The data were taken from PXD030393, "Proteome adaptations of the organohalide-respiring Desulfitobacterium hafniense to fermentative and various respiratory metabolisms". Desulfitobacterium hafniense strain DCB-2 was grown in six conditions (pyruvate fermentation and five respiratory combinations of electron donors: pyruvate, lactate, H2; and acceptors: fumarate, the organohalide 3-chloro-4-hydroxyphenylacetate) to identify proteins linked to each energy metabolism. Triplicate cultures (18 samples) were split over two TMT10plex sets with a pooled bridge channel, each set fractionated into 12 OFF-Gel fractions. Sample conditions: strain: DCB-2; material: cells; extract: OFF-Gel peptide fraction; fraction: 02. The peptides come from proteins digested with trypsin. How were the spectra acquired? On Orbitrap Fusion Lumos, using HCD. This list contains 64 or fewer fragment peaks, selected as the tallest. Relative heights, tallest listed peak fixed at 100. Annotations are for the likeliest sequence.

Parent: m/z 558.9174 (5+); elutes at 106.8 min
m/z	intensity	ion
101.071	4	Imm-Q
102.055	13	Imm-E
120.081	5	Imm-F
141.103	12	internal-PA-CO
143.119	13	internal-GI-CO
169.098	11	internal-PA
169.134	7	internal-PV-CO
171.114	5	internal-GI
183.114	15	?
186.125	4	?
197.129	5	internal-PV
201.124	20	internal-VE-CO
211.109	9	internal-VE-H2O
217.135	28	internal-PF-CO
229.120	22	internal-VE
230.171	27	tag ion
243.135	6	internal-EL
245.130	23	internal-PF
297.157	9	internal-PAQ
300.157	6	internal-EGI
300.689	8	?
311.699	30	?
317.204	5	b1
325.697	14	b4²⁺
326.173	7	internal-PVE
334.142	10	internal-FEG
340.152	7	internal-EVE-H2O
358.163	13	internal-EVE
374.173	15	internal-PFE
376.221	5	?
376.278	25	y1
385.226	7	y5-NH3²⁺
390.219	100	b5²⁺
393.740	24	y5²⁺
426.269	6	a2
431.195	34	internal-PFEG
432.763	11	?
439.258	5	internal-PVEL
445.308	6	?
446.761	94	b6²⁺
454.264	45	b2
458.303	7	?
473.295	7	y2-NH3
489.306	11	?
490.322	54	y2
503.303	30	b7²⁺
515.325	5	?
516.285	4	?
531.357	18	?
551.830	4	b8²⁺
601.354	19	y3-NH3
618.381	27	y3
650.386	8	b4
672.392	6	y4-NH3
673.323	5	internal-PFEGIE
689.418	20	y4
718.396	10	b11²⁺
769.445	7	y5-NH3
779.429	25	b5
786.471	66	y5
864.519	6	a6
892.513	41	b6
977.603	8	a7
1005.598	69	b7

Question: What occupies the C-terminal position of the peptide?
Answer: Lysine [K].

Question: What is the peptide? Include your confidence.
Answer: (+229.16)-SHPVELIPFEGIEVEVPAQNK(+229.16)
Estimated probability: 0.99

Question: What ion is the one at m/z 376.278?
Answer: The peak at m/z 376.278 is y1: the last residue (K), charge 1+.

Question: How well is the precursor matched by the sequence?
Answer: theoretical_mz=558.9147; error=+4.9 ppm.